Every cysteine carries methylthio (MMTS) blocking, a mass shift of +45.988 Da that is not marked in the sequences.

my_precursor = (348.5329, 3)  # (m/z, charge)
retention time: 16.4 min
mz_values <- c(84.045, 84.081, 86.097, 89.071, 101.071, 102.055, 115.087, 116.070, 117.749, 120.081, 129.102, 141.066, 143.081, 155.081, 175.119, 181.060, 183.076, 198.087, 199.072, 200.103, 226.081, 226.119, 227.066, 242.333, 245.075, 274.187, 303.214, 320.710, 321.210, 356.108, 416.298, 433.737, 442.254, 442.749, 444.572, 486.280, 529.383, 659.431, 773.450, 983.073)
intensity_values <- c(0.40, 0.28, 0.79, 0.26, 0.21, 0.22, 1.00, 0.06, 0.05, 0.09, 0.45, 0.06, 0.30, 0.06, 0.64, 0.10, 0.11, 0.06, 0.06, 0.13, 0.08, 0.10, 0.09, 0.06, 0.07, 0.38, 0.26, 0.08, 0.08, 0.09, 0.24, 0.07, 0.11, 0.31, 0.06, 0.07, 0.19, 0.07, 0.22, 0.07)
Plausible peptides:
  AAQDELLKR, almost certain, 99%
Mods: none
Formula: C44H78N14O15
Mass error: -0.2 ppm
Bond coverage: 6 of 8
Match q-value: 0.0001
Protein's organism: Diaphorina citri
Precursor neutral mass: 1042.577 Da
Fragment ions: 84.045 (imm. E-H2O) | 84.081 (imm. K-NH3) | 86.097 (imm. L/I) | 101.071 (imm. Q) | 102.055 (imm. E) | 115.087 (a2) | 143.081 (b2) | 175.119 (y1) | 200.103 (internal AQ) | 227.066 (internal DE-H2O) | 245.075 (internal DE) | 303.214 (y2) | 320.710 (y5-H2O^2) | 416.298 (y3) | 442.254 (y7-H2O^2) | 442.749 (y7-NH3^2) | 529.383 (y4) | 773.450 (y6)

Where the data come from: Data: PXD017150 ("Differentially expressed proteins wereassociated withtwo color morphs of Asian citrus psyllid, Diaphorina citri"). Species sampled: Diaphorina citri. Digest: trypsin. Data acquired on Q Exactive.